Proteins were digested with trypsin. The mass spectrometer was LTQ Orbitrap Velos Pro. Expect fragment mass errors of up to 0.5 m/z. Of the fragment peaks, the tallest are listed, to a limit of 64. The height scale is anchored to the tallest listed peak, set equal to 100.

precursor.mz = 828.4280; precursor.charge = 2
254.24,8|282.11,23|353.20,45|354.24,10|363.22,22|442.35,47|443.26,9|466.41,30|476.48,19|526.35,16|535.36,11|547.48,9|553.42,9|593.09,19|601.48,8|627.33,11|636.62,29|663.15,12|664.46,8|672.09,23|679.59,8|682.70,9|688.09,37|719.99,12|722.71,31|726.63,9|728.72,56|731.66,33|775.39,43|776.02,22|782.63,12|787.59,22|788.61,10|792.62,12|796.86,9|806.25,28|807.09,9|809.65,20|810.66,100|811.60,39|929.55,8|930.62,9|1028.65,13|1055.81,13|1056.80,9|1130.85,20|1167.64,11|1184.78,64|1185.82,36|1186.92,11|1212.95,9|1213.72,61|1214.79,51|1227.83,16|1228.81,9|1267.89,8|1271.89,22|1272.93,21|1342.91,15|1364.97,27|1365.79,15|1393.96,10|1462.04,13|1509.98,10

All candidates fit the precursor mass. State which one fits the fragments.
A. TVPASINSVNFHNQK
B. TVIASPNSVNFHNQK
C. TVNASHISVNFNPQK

B fits best.

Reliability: 0.99
Fragment annotation:
1184.78: y10
728.72: y13 2+
1185.82: y10 13C
636.62: y11 2+
1364.97: b13-NH3
672.09: y12 2+
787.59: y6
1271.89: y11
1272.93: y11 13C
1130.85: b11
593.09: y10 2+
526.35: y4
1365.79: b13-NH3 13C
1342.91: y12
1167.64: y10-NH3
788.61: y6 13C
1509.98: b14
1267.89: b12